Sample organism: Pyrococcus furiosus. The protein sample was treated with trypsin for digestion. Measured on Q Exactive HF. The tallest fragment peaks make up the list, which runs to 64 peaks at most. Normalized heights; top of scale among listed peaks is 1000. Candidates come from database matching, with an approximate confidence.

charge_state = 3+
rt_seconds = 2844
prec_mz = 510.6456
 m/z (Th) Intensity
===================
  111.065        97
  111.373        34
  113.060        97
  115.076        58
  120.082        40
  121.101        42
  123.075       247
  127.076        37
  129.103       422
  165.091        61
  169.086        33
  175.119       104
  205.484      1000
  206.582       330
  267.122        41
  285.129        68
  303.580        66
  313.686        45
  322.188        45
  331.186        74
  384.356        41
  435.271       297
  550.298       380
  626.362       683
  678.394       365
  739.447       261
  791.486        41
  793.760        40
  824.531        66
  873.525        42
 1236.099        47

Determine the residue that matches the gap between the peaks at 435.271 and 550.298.
The residue mass of aspartate (D) is 115.027, which matches the gap of 115.027.

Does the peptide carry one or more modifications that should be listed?
No, there is none to report.

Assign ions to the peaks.
y1+ = 175.119 | y2+ = 322.188 | y3+ = 435.271 | y4+ = 550.298 | y5+ = 678.394 | b6+ = 626.362 | b6++ = 313.686 | b7+ = 739.447 | y5-NH3++ = 331.186 | Imm-F = 120.082

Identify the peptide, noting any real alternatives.
LRLAGDLLKDLFR (99%)

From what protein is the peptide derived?
DNA-directed RNA polymerase subunit beta (PF1564, Q8U0M3), residues 345 to 357.

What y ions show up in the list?
y1, y2, y3, y4 and y5.

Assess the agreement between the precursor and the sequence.
m/z (calc) = 510.6436; error = +3.9 ppm.